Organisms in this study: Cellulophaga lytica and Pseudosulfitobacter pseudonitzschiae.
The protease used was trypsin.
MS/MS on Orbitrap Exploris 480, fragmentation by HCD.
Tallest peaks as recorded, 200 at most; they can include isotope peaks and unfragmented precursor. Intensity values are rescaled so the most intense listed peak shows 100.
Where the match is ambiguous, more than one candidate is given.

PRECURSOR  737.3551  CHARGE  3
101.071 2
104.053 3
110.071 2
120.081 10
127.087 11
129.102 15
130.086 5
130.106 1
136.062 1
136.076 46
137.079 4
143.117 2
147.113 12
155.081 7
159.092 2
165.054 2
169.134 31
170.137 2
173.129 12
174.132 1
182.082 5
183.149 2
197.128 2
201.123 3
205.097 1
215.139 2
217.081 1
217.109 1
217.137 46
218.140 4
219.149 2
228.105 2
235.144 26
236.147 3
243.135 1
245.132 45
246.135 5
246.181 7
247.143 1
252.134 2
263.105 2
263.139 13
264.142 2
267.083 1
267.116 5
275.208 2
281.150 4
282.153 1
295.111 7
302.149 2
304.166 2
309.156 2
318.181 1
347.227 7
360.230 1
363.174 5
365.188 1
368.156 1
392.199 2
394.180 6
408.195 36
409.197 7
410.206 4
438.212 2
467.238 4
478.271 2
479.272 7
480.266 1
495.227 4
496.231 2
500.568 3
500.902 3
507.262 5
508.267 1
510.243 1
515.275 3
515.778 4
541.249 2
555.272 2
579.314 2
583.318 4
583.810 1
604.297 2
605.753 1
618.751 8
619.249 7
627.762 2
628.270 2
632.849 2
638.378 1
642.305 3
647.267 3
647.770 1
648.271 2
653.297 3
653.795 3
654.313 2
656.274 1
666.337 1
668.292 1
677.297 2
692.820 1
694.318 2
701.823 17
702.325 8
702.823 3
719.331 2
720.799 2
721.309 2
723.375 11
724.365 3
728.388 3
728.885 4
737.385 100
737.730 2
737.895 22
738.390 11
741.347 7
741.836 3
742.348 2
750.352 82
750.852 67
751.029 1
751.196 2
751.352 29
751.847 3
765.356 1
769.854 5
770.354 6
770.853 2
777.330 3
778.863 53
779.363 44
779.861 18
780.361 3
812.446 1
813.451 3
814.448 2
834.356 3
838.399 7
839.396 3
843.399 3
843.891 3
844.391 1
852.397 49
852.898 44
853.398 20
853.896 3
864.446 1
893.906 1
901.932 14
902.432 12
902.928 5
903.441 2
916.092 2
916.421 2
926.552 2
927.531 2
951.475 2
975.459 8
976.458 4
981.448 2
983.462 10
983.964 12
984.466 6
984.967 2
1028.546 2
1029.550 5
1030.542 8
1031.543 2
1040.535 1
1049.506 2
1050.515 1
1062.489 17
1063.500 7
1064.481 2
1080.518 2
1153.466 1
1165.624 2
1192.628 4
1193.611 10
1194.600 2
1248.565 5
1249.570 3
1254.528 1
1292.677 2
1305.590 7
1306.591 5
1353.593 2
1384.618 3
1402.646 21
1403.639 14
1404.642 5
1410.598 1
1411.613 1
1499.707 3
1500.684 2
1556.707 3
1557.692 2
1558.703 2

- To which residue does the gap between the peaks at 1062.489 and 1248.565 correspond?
  Measured gap 186.076 versus residue mass 186.079: a match to tryptophan (W).

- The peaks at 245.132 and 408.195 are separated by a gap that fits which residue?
  Here the gap is 163.063, a match for tyrosine (Y) with its residue mass of 163.063.

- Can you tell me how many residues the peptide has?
  Peptide length = 20 residues.

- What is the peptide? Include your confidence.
  LMYVFGPPGWSHDGSTMTVK (prob. 0.99)

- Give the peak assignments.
  104.053: immonium M
110.071: immonium H
120.081: immonium F
127.087: GP-CO internal
129.102: y1-H2O
130.086: y1-NH3
130.106: y1-H2O iso1
136.076: immonium Y
137.079: immonium Y iso1
147.113: y1
155.081: GP internal
159.092: immonium W
173.129: TV-CO internal
174.132: TV-CO internal iso1
201.123: TV internal
205.097: FG internal
217.137: a2
218.140: a2 iso1
219.149: VF-CO internal
235.144: YV-CO internal
236.147: YV-CO internal iso1
245.132: b2
246.135: b2 iso1
246.181: y2
247.143: VF internal
252.134: GPP internal
263.139: YV internal
264.142: YV internal iso1
267.116: MY-CO internal
295.111: MY internal
302.149: FGP internal
304.166: VFG internal
309.156: GPPG internal
347.227: y3
394.180: MYV internal
408.195: b3
409.197: b3 iso1
410.206: YVF internal
438.212: PPGW internal
478.271: y4
479.272: a4
507.262: b4
508.267: b4 iso1
541.249: MYVF internal
579.314: y5
653.297: y12++
653.795: y12++ iso1
692.820: y13-H2O++
701.823: y13++
702.325: y13++ iso1
702.823: y13++ iso2
723.375: y7
741.347: y14-H2O++
741.836: y14-NH3++
750.352: y14++
750.852: y14++ iso1
751.352: y14++ iso2
751.847: y14++ iso3
769.854: y15-H2O++
770.354: y15-NH3++
770.853: y15-NH3++ iso1
778.863: y15++
779.363: y15++ iso1
779.861: y15++ iso2
780.361: y15++ iso3
838.399: y8
839.396: y8 iso1
843.399: y16-H2O++
852.397: y16++
852.898: y16++ iso1
853.398: y16++ iso2
853.896: y16++ iso3
901.932: y17++
902.432: y17++ iso1
902.928: y17++ iso2
975.459: y9
976.458: y9 iso1
983.462: y18++
983.964: y18++ iso1
984.466: y18++ iso2
984.967: y18++ iso3
1062.489: y10
1063.500: y10 iso1
1248.565: y11
1249.570: y11 iso1
1305.590: y12
1306.591: y12 iso1
1384.618: y13-H2O
1402.646: y13
1403.639: y13 iso1
1404.642: y13 iso2
1499.707: y14
1556.707: y15